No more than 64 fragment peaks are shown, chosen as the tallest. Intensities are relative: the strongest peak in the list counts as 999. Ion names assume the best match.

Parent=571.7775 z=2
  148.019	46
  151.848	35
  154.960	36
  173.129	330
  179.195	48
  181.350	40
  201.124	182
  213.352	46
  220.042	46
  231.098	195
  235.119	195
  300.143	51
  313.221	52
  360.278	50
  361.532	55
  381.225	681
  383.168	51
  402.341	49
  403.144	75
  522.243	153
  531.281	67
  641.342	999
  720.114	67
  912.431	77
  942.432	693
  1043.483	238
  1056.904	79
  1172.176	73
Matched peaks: y3 +PHK at 381.225; y5 +PY at 641.342; y8 +GED at 942.432; y9 +T at 1043.483; y9++ at 522.243; b2 +VT at 201.124; a2 at 173.129; int PH at 235.119; int TGED at 403.144
Sequence: VTGEDPYPHK
Probability: 90%
Chemical formula: C51H75N13O17
Theoretical neutral mass: 1141.5404 Da
Precursor error: +0.1 ppm
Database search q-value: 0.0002
From protein: Lysine--tRNA ligase (Kars1, Q99MN1)
Protein's organism: Mus musculus
Measured neutral mass: 1141.540 Da

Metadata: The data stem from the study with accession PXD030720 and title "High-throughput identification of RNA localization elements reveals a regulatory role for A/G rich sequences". Sample origin: Mus musculus. Desthiobiotinylated in vitro transcribed RNA probes on streptavidin beads incubated with differentiated CAD or N2a cell lysate; eluates TCA-precipitated, microwave-assisted trypsin digestion; nanoAcquity UPLC with Q Exactive, HCD; MaxQuant label-free. Proteins were proteolysed with trypsin. The mass spectrometer was Q Exactive HF. Fragment m/z values are singly charged equivalents where a charge could be assigned, and as recorded otherwise.